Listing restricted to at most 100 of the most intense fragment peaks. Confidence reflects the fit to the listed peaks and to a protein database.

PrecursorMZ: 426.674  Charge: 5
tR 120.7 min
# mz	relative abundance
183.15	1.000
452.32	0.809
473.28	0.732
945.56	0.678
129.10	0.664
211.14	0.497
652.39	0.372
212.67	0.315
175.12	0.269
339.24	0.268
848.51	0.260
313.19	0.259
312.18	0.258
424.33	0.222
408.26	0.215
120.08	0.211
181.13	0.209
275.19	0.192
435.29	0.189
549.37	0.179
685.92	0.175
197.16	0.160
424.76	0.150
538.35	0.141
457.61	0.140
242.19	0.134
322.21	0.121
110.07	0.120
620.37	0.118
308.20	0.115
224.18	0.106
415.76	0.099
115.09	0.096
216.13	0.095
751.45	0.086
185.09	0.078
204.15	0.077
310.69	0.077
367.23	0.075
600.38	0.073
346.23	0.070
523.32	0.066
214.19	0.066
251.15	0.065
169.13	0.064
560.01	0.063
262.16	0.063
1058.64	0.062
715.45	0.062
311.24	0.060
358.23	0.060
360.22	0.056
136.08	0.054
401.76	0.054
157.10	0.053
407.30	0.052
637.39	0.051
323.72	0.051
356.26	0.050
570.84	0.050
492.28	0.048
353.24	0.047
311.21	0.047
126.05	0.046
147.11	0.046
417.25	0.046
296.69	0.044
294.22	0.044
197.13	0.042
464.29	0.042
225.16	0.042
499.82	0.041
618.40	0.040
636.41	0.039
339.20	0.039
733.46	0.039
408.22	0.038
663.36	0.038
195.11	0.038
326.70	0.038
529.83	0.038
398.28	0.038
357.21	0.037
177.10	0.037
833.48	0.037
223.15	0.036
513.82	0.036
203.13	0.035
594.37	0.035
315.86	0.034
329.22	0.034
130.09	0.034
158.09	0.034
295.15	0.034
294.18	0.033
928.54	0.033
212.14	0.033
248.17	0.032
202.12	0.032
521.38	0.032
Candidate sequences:
1) KIPIPPLPSKLPPVNLIHR (99%)
Monoisotopic mass: 2128.3249 Da
Explained intensity: 71%
From protein: Developmental pluripotency-associated protein 4 (DPPA4, Q7L190)
Observed mass: 2128.334 Da
Annotation: 175.12 [y1 +R], 312.18 [y2 +H], 538.35 [y4 +LI], 652.39 [y5 +N], 326.70 [y5²⁺], 751.45 [y6 +V], 848.51 [y7 +P], 424.76 [y7²⁺], 945.56 [y8 +P], 473.28 [y8²⁺], 315.86 [y8³⁺], 1058.64 [y9 +L], 529.83 [y9²⁺], 637.39 [y11²⁺ +SK], 685.92 [y12²⁺ +P], 457.61 [y12³⁺], 560.01 [y15³⁺ +PPL], 242.19 [b2 +KI], 339.24 [b3 +P], 452.32 [b4 +I], 549.37 [b5 +P], 275.19 [b5²⁺], 323.72 [b6²⁺ +P], 158.09 [y1-NH3], 295.15 [y2-NH3], 928.54 [y8-NH3], 224.18 [b2-H2O], 225.16 [b2-NH3], 322.21 [b3-NH3], 435.29 [b4-NH3], 214.19 [a2], 311.24 [a3], 424.33 [a4], 521.38 [a5], 157.10 [PS-CO internal], 169.13 [PV-CO internal], 183.15 [IP-CO internal], 185.09 [PS internal], 195.11 [PP internal], 197.13 [PV internal], 211.14 [IP internal], 216.13 [SK internal], 223.15 [IH-CO internal], 251.15 [IH internal], 294.18 [PPV internal], 308.20 [PIP internal], 311.21 [SKL-H2O internal], 313.19 [PSK internal], 329.22 [SKL internal], 408.22 [PPVN internal], 492.28 [PPLPS internal], 523.32 [PLPSK internal], 620.37 [PPLPSK internal], 636.41 [PLPSKL internal], 110.07 [H immonium]

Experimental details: The sample analysed here came from Homo sapiens. Protein cleavage by trypsin. Acquired with HCD fragmentation.